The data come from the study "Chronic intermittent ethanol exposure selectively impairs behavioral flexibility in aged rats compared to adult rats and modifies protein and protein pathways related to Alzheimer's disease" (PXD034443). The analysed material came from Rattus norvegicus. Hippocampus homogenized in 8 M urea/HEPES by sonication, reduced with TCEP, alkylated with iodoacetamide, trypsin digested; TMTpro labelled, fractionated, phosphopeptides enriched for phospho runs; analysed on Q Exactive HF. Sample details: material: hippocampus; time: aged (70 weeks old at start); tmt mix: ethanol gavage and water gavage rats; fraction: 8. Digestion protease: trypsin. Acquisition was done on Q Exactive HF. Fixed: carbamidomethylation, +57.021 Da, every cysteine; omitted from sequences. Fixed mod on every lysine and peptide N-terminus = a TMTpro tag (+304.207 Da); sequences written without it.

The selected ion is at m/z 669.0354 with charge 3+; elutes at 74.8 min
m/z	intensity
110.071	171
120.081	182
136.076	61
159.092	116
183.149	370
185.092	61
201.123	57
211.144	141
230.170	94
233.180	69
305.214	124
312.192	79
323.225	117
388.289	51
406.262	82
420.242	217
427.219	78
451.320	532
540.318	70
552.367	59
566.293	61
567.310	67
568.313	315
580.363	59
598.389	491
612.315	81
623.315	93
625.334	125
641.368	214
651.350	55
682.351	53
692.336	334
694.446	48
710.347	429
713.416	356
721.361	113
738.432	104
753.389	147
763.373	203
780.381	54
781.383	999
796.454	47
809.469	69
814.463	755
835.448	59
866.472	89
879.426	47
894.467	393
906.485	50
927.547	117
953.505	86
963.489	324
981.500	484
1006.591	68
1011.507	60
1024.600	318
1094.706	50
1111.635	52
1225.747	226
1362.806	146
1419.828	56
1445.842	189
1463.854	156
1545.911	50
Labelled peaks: 451.320: y1; 598.389: y2; 713.416: y3; 814.463: y4; 927.547: y5; 1024.600: y6; 1111.635: y7; 406.262: b1; 566.293: b2; 623.315: b3; 710.347: b4; 781.383: b5; 894.467: b6; 981.500: b7; 796.454: y4-H2O; 1006.591: y6-H2O; 692.336: b4-H2O; 763.373: b5-H2O; 963.489: b7-H2O; 682.351: a4; 753.389: a5; 866.472: a6; 953.505: a7; 183.149: int. PI-CO; 185.092: int. SP; 201.123: int. LS; 211.144: int. PI; 312.192: int. PIT; 427.219: int. PITD; 120.081: imm(F); 305.214: whole tag
Likeliest peptide: TCGSALSPITDFK
Probability: 99%
Mods: only the fixed ones
Elemental formula: C76[13C]14H147N17[15N]4O27S
Intensity explained: 69%
Species: Rattus norvegicus
Precursor neutral mass: 2004.084 Da
Residues the ladder does not order: none